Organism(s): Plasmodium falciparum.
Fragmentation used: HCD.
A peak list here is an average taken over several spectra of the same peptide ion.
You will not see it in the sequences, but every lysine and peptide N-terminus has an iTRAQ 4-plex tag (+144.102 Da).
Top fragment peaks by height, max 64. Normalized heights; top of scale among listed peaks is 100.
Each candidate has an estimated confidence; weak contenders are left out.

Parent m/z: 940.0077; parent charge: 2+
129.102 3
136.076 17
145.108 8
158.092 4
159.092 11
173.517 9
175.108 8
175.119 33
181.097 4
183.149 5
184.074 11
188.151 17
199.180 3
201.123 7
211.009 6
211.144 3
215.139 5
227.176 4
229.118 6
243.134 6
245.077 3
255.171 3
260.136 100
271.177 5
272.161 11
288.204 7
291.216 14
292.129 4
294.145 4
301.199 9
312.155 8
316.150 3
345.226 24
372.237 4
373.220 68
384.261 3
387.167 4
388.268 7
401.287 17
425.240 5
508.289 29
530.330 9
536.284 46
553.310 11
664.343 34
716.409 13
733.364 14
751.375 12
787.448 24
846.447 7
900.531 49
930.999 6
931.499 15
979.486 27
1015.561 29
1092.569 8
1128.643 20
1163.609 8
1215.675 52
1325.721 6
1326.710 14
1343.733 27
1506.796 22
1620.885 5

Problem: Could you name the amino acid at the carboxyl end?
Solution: Arginine [R].

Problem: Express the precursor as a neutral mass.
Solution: 1878.001 Da, obtained as 2 × (m/z − 1.00728).

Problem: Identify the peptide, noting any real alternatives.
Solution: DIYQSLDIAWELLR (secure)

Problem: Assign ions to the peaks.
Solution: immonium Y 136.076 | cleaved tag 145.108 | y1-NH3 158.092 | immonium W 159.092 | y1 175.119 | int(LL-CO) 199.180 | int(SL) 201.123 | int(EL-CO) 215.139 | int(LL) 227.176 | int(LD) 229.118 | int(EL) 243.134 | b1 260.136 | y2-NH3 271.177 | y2 288.204 | int(YQ) 292.129 | int(SLD) 316.150 | a2 345.226 | b2 373.220 | y3-NH3 384.261 | int(AWE) 387.167 | y3 401.287 | y4 530.330 | b3 536.284 | b4 664.343 | y5 716.409 | b5-H2O 733.364 | b5 751.375 | y6 787.448 | b6-H2O 846.447 | y7 900.531 | prec-H2O²⁺ 930.999 | prec-NH3²⁺ 931.499 | b7 979.486 | y8 1015.561 | b8 1092.569 | y9 1128.643 | b9 1163.609 | y10 1215.675 | y11-H2O 1325.721 | y11-NH3 1326.710 | y11 1343.733 | y12 1506.796

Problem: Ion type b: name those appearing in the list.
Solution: b1, b2, b3, b4, b5, b7, b8 and b9.

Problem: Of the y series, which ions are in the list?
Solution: y1, y2, y3, y4, y5, y6, y7, y8, y9, y10, y11 and y12.

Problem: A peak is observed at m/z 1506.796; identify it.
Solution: m/z 1506.796, ion y12, the last 12 residues (YQSLDIAWELLR), charge 1+.